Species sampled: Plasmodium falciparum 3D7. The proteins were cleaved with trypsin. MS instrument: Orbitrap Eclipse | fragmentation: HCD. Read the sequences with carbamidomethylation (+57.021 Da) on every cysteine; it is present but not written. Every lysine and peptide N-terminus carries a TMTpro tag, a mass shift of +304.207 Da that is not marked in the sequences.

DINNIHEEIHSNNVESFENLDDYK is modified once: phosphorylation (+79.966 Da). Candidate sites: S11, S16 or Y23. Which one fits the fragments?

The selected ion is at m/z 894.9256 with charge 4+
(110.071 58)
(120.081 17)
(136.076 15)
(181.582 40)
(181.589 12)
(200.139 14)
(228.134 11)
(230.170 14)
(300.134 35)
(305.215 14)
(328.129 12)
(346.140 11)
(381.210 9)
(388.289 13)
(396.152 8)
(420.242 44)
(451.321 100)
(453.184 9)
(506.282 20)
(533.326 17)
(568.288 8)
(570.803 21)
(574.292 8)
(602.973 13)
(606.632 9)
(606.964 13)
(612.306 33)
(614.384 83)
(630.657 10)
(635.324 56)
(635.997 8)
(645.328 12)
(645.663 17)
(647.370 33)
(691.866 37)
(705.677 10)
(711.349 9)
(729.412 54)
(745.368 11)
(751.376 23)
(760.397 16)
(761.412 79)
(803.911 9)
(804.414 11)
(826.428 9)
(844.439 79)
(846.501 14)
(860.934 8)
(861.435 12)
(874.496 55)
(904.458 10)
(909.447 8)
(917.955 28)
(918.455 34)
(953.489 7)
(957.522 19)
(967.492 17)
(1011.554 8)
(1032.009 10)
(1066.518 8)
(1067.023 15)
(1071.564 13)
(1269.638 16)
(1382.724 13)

The modification resides on S16; written in full, DINNIHEEIHSNNVES[+79.9663]FENLDDYK. The ions b13+++ at 612.306, b13++ at 917.955 and b14++ at 967.492 fit S16 and not S11. Looking at y2 at 614.384, y3 at 729.412 and y4 at 844.439, the match is with S16, not with Y23.

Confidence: very strong
Assignments: 110.071 is immonium H, 120.081 is immonium F, 136.076 is immonium Y, 200.139 is int. IN-CO, 228.134 is int. IN, 305.215 is tag ion, 396.152 is int. HEE, 420.242 is b1, 451.321 is y1, 453.184 is int. HSNN, 506.282 is b6++, 533.326 is b2, 570.803 is b7++, 574.292 is b12+++, 612.306 is b13+++, 614.384 is y2, 635.324 is b8++, 645.328 is b14+++, 645.663 is b14+++ M+1, 647.370 is b3, 691.866 is b9++, 729.412 is y3, 760.397 is b10++, 761.412 is b4, 803.911 is b11++, 804.414 is b11++ M+1, 826.428 is y4-H2O, 844.439 is y4, 846.501 is a5, 860.934 is b12++, 861.435 is b12++ M+1, 874.496 is b5, 909.447 is b13-NH3++, 917.955 is b13++, 918.455 is b13++ M+1, 957.522 is y5, 967.492 is b14++, 1011.554 is b6, 1032.009 is b15++, 1066.518 is b16-H3PO4++, 1067.023 is b16-H3PO4++ M+1, 1071.564 is y6, 1269.638 is b8, 1382.724 is b9